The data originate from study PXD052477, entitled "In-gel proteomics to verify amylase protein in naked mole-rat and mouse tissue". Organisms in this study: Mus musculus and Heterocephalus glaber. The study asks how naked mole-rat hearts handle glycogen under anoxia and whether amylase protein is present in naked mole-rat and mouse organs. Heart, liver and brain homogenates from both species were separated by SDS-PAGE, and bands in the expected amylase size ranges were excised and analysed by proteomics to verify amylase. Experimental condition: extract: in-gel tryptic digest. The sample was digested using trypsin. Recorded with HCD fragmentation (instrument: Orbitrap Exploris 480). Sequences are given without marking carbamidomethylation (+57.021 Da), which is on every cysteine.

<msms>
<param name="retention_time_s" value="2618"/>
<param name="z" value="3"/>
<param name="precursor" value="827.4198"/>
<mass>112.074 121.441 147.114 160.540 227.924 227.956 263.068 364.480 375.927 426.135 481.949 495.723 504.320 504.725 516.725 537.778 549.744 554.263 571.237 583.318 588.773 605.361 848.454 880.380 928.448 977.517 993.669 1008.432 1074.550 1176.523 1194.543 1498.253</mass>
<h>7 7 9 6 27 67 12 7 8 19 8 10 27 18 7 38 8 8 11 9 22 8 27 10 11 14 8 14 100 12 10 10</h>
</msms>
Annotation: {"147.114": "y1 +K", "504.320": "y4 +PLF", "605.361": "y5 +T", "848.454": "y8 +GGE", "1074.550": "y10 +PE", "537.778": "y10(2+)", "263.068": "b2 +M[Oxidation]D", "426.135": "b3 +Y", "880.380": "b7", "1008.432": "b8 +Q", "504.725": "b8(2+)", "554.263": "b9(2+) +V", "1194.543": "b10 +S", "495.723": "b8-H2O(2+)", "1176.523": "b10-H2O", "588.773": "b10-H2O(2+)", "571.237": "internal PEGGET", "583.318": "internal PKQTQ"}
Assignment: M[Oxidation]DYPKQTQVSVLPEGGETPLFK, probability 0.99
Elemental formula: C111H174N26O36S
Calculated monoisotopic mass: 2479.2305 Da
Intensity explained: 65%
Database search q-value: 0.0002
Order taken from the database: M1-D2, P4-T7, V11-L12, P13-E14, G15-E17, P19-F21